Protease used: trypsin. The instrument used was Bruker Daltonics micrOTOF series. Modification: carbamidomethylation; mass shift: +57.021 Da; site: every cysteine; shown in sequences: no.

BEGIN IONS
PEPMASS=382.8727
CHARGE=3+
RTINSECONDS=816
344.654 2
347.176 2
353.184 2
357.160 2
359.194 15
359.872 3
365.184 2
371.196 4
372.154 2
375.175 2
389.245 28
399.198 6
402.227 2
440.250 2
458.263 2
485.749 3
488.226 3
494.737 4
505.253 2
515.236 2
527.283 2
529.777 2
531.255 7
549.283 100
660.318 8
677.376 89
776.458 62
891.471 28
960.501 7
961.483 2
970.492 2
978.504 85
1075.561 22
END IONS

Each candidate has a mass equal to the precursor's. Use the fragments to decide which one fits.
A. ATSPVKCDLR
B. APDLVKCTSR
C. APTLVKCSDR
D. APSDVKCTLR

APSDVKCTLR, candidate D. b and y ions with a match: 1 for A, 2 for B, 2 for C and 6 for D.

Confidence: very high
Peak labels: y3 389.25, y4 549.28, y5 677.38, y7 891.47, y8 978.50, y9 1075.56, y8-H2O 960.50, y8-NH3 961.48, internal-PSDVK 527.28